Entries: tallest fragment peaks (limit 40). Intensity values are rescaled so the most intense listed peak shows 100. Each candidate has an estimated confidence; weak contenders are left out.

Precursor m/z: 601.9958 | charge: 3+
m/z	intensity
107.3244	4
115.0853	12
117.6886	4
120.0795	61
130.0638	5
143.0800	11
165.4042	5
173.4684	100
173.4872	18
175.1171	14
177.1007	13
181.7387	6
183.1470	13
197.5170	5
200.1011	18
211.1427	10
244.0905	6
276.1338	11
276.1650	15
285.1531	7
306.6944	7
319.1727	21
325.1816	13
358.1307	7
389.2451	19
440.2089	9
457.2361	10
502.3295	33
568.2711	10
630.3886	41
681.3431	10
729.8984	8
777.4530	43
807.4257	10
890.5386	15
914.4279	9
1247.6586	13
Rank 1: AAGFPLNDQLFQLITR
How sure: 99%
Error: -1.3 ppm | Explained intensity: 63% | Protein: Synaptosomal-associated protein (ROHU_011900, A0A498LHL4) | Position in protein: 146-161 | Species: Labeo rohita | Measured neutral mass: 1802.966 Da
Fragment matches: 115.0853 a2 | 120.0795 immonium F | 143.0800 b2 | 175.1171 y1 | 183.1470 int(PL-CO) | 200.1011 b3 | 211.1427 int(PL) | 244.0905 int(DQ) | 276.1338 int(FQ) | 276.1650 y2 | 306.6944 y5-H2O²⁺ | 325.1816 int(PLN) | 358.1307 int(NDQ) | 389.2451 y3 | 440.2089 int(PLND) | 502.3295 y4 | 568.2711 int(PLNDQ) | 630.3886 y5 | 777.4530 y6 | 890.5386 y7 | 914.4279 b9 | 1247.6586 y10

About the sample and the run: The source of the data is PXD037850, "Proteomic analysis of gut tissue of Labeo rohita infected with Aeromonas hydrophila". Source species: Labeo rohita. Recorded for this sample: material: intestine tissue; treatment: vehicle (PBS injection); time: 48 hours post infection. The proteins underwent trypsin digestion. Fragmentation: HCD; instrument: Orbitrap Fusion.